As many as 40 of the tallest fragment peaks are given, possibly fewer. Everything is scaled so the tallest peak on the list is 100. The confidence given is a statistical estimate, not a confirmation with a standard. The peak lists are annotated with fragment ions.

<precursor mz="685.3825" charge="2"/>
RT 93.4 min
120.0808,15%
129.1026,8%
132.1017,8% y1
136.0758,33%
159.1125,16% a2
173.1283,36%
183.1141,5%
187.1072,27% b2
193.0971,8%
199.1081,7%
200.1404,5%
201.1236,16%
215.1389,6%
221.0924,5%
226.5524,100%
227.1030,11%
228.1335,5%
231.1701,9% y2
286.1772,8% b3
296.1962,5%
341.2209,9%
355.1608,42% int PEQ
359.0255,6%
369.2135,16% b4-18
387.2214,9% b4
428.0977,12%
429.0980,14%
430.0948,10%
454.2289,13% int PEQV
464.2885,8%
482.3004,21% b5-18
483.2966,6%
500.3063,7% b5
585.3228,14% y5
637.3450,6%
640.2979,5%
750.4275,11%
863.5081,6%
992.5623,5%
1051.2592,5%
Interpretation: SVVTLVGEPEQVL
Chance of being right: 99%
PTMs: none | Elemental formula: C61H104N14O21 | Monoisotopic mass: 1368.7500 Da | Intensity explained: 34% | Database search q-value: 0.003 | Species: Fervidobacterium changbaicum | Measured neutral mass: 1368.750 Da | Cleavage: one end was not made by the enzyme | Order taken from the database: S1-V2, V6-E8, P9-Q11

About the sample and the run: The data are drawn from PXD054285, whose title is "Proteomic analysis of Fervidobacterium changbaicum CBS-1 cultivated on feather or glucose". Sample from Fervidobacterium changbaicum. The sample: strain: CBS-1; genome: CP026721. The protease here was trypsin. Instrument of acquisition: Orbitrap Exploris 480.